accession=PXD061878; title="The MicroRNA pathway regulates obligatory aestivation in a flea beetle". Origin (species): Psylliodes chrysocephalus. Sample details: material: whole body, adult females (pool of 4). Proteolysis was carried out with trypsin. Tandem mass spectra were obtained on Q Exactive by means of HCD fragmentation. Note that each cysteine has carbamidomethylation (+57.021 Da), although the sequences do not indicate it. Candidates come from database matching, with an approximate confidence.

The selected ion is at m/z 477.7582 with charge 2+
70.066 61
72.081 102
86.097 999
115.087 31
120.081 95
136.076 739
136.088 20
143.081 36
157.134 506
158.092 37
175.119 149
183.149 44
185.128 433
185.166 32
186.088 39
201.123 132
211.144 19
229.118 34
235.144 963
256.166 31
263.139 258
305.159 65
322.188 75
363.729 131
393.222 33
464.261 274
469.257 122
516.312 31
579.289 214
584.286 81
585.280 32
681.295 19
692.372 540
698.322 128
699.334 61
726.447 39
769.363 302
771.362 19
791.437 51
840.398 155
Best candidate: YVLDAAFR
ID confidence: 0.99
Molecular formula: C45H67N11O12
Theoretical neutral mass: 953.4971 Da
Backbone bonds with an ion: 7 of 7
Organism: Psylliodes chrysocephalus
Measured neutral mass: 953.502 Da
Fragment annotation:
70.066 61 ?
72.081 102 imm(V)
86.097 999 imm(L/I)
115.087 31 internal-AA-CO
120.081 95 imm(F)
136.076 739 imm(Y)
136.088 20 ?
143.081 36 internal-AA
157.134 506 ?
158.092 37 y1-NH3
175.119 149 y1
183.149 44 ?
185.128 433 ?
185.166 32 ?
186.088 39 ?
201.123 132 internal-LD-CO
211.144 19 ?
229.118 34 internal-LD
235.144 963 a2
256.166 31 ?
263.139 258 b2
305.159 65 y2-NH3
322.188 75 y2
363.729 131 ?
393.222 33 y3
464.261 274 y4
469.257 122 ?
516.312 31 ?
579.289 214 y5
584.286 81 ?
585.280 32 ?
681.295 19 ?
692.372 540 y6
698.322 128 ?
699.334 61 ?
726.447 39 ?
769.363 302 ?
771.362 19 ?
791.437 51 y7
840.398 155 ?
Likely co-fragmented peptide: LAANDFFR (2+), giving b2 185.128, b3 256.166, y3 469.257, y4 584.286, y5 698.322, y6 769.363, y7 840.398